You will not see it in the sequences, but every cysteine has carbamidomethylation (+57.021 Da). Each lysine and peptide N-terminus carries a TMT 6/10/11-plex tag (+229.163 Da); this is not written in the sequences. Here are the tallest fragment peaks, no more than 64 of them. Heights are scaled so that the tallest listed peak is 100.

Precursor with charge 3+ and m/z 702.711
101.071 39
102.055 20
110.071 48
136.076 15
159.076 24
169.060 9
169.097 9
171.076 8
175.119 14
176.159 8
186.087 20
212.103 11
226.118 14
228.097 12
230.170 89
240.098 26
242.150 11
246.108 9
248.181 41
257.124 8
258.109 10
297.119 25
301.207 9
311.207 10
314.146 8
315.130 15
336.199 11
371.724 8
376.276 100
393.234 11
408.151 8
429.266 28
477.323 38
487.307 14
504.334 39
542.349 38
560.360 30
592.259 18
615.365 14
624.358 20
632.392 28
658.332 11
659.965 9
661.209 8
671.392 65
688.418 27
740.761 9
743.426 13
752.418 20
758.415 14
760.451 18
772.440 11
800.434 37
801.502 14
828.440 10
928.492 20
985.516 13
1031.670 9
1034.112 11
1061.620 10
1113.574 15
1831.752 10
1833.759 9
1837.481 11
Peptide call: AQLEEQGQQLQM[+15.9949]TK
Conf.: very strong
Other contenders: none close
Explained intensity: 53%
Cleavages seen: 12 of 13
Protein: FYVE and coiled-coil domain-containing protein 1 (Fyco1, Q8VDC1)
Species: Mus musculus
Order taken from the database: Q9-L10
Identified fragments: 101.07 (Imm-Q), 102.06 (Imm-E), 230.17 (cleaved tag), 297.12 (internal EQG-H2O), 301.21 (b1), 314.15 (internal QGQ), 315.13 (internal EQG), 376.28 (y1), 429.27 (b2), 477.32 (y2), 542.35 (b3), 560.36 (y3-CH4SO), 624.36 (y3), 671.39 (b4), 688.42 (y4-CH4SO), 752.42 (y4), 772.44 (a5), 800.43 (b5), 801.50 (y5-CH4SO), 928.49 (b6), 985.52 (b7), 1113.57 (b8)

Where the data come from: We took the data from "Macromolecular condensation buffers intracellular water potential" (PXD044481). Species: Mus musculus. Experimental condition: material: primary lung fibroblasts; tmt channels: control, hypoosmotic, hyperosmotic, low temperature, high temperature (duplicates) mixed in one run. Enzyme used for proteolysis: trypsin. Instrument: Q Exactive (fragmentation by HCD).